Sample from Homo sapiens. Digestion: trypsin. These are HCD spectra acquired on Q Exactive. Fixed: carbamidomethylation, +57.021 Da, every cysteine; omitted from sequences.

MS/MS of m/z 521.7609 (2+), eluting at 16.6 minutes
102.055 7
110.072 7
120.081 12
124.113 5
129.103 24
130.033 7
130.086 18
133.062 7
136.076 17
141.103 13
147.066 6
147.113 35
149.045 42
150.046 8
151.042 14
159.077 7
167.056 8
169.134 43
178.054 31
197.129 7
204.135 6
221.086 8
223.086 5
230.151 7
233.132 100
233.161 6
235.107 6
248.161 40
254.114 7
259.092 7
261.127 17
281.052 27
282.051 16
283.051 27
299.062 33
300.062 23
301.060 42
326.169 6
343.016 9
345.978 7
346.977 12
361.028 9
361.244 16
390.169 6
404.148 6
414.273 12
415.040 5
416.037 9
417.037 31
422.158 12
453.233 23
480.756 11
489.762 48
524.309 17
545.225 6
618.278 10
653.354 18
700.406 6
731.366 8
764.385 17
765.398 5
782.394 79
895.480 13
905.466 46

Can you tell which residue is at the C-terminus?
Lysine [K].

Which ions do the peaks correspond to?
147.113: y_1 | 248.161: y_2 | 361.244: y_3 | 524.309: y_4 | 653.354: y_5 | 782.394: y_6 | 895.480: y_7 | 261.127: b_2 | 390.169: b_3 | 129.103: y_1-H2O | 130.086: y_1-NH3 | 230.151: y_2-H2O | 764.385: y_6-H2O | 197.129: b_2-CH4SO | 326.169: b_3-CH4SO | 618.278: b_5-CH4SO | 731.366: b_6-CH4SO | 233.132: a_2 | 489.762: prec-CH4SO++ | 404.148: internal EEY-H2O | 422.158: internal EEY | 102.055: E immonium | 136.076: Y immonium

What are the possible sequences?
- M[+15.9949]IEEYLTK (prob. 99%)

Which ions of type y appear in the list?
y1, y2, y3, y4, y5, y6 and y7.

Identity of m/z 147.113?
Peak at m/z 147.113, assigned y_1: the last residue (K), charge 1+.